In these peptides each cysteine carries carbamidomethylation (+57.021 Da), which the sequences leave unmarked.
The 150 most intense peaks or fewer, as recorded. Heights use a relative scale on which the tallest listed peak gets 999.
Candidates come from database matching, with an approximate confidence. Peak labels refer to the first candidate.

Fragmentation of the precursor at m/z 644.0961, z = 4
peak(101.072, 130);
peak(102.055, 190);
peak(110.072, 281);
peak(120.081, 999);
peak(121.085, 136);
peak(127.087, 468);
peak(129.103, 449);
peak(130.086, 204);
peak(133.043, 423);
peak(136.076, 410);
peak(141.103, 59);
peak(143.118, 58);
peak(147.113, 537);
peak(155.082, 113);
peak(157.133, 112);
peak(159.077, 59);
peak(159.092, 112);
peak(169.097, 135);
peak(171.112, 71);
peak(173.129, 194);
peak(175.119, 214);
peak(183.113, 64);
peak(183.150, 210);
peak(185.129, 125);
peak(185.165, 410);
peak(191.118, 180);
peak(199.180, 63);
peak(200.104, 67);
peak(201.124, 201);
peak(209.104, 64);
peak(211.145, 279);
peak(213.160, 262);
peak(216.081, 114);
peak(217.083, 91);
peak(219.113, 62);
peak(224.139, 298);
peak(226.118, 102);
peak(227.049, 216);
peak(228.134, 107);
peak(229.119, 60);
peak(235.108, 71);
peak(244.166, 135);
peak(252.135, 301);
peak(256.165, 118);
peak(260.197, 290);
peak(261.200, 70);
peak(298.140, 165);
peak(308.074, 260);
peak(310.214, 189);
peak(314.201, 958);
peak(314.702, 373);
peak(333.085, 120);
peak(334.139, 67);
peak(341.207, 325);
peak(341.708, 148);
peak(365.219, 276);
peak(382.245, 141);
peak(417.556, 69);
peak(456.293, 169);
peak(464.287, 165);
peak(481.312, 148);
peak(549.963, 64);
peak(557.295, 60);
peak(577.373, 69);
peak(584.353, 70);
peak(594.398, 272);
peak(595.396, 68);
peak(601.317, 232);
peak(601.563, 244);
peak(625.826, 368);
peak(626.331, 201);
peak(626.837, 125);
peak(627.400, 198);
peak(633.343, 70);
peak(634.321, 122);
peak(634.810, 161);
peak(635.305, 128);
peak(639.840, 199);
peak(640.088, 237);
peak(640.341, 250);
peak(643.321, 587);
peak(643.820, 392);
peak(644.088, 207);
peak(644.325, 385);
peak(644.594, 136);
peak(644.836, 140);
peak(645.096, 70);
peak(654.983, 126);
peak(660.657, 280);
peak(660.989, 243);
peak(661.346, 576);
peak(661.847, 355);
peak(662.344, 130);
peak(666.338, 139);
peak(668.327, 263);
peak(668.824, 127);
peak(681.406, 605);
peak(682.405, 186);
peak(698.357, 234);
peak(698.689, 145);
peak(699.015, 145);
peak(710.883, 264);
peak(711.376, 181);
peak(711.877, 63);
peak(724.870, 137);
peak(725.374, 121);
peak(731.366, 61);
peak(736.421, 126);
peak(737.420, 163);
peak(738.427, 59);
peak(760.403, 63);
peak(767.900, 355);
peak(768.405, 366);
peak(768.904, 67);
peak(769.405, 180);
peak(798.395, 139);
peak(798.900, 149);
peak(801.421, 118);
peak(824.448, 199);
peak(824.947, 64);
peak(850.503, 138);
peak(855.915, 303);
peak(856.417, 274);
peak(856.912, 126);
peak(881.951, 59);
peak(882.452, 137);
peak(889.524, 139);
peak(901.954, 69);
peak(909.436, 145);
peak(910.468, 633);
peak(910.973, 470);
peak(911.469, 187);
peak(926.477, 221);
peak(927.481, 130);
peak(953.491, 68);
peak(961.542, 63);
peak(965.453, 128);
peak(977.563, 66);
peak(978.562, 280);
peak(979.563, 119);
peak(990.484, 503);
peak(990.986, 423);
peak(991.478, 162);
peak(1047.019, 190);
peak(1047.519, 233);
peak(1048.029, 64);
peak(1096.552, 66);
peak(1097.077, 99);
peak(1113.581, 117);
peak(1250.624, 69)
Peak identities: {"314.20": "y5^2+", "910.47": "y16^2+", "661.35": "y11^2+", "147.11": "y1", "990.48": "y17^2+", "910.97": "y16^2+ M+1", "129.10": "y1-H2O", "133.04": "imm C(cam)", "990.99": "y17^2+ M+1", "314.70": "y5^2+ M+1", "625.83": "y10^2+", "768.41": "y13^2+ M+1", "767.90": "y13^2+", "661.85": "y11^2+ M+1", "252.14": "b2-NH3", "110.07": "imm H", "660.66": "y17^3+", "365.22": "b3-NH3", "594.40": "b5", "710.88": "y12^2+", "640.34": "parent-NH3^4+ M+2", "601.56": "y21^4+ M+1", "660.99": "y17^3+ M+1", "640.09": "parent-NH3^4+ M+1", "698.36": "y18^3+", "1047.52": "y18^2+ M+1", "601.32": "y21^4+", "926.48": "b8", "130.09": "y1-NH3", "626.33": "y10^2+ M+1", "639.84": "parent-NH3^4+", "824.45": "y14^2+", "627.40": "y5", "102.06": "imm E", "1047.02": "y18^2+", "310.21": "int PLV", "911.47": "y16^2+ M+2", "464.29": "b4-NH3", "481.31": "b4", "698.69": "y18^3+ M+1", "909.44": "b8-NH3", "382.25": "b3", "244.17": "y2", "662.34": "y11^2+ M+2", "927.48": "b8 M+1", "736.42": "b6-H2O", "626.84": "y10^2+ M+2", "333.09": "int CGD", "801.42": "y21^3+", "1113.58": "y9", "901.95": "y16-NH3^2+", "417.56": "y10^3+", "577.37": "b5-NH3", "768.90": "y13^2+ M+2", "1096.55": "y19^2+", "549.96": "y14^3+", "1048.03": "y18^2+ M+2", "183.11": "b3-NH3^2+", "824.95": "y14^2+ M+1", "731.37": "y19^3+", "557.30": "y9^2+", "881.95": "y15^2+"}
Plausible peptides:
#1 (carb)-KPLVLCGDLNVAHEEIDLRNPK, probability 99%
Molecular formula: C111H185N33O35S
Calculated monoisotopic mass: 2572.3432 Da
Precursor error: +4.7 ppm
Matched intensity: 49%
Bond coverage: 15 of 21
Source protein: DNA repair nuclease/redox regulator APEX1 (APEX1, P27695)
Location: 203-224
Organism: Homo sapiens

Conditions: This one is from Homo sapiens. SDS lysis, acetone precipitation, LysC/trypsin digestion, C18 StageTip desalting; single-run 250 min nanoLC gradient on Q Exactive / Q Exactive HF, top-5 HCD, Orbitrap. Recorded for this sample: material: cell line; strain: TOV112D. The enzyme used for digestion was trypsin. The method of fragmentation was HCD.